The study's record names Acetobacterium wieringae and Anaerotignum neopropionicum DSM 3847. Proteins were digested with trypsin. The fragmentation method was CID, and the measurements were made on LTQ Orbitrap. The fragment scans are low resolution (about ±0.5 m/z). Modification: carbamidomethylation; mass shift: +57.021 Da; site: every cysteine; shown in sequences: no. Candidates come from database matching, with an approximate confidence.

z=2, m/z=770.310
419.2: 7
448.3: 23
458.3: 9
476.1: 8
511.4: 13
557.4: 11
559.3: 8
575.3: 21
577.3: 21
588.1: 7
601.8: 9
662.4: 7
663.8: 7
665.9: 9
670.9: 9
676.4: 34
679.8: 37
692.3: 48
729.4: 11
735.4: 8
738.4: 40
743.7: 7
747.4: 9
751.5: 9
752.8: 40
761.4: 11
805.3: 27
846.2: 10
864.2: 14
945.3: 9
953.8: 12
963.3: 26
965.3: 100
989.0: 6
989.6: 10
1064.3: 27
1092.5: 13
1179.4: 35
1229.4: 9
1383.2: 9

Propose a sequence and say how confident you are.
GVGM(ox)DVCEVEHEY, 0.99

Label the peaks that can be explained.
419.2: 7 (?)
448.3: 23 (y3)
458.3: 9 (b5-H2O)
476.1: 8 (b5)
511.4: 13 (?)
557.4: 11 (b6-H2O)
559.3: 8 (?)
575.3: 21 (b6)
577.3: 21 (y4)
588.1: 7 (?)
601.8: 9 (?)
662.4: 7 (?)
663.8: 7 (y10++)
665.9: 9 (?)
670.9: 9 (?)
676.4: 34 (y5)
679.8: 37 (b12++)
692.3: 48 (y11++)
729.4: 11 (?)
735.4: 8 (b7)
738.4: 40 (?)
743.7: 7 (?)
747.4: 9 (?)
751.5: 9 (?)
752.8: 40 (?)
761.4: 11 (precursor-H2O++)
805.3: 27 (y6)
846.2: 10 (b8-H2O)
864.2: 14 (b8)
945.3: 9 (b9-H2O)
953.8: 12 (?)
963.3: 26 (b9)
965.3: 100 (y7)
989.0: 6 (?)
989.6: 10 (?)
1064.3: 27 (y8)
1092.5: 13 (b10)
1179.4: 35 (y9)
1229.4: 9 (b11)
1383.2: 9 (?)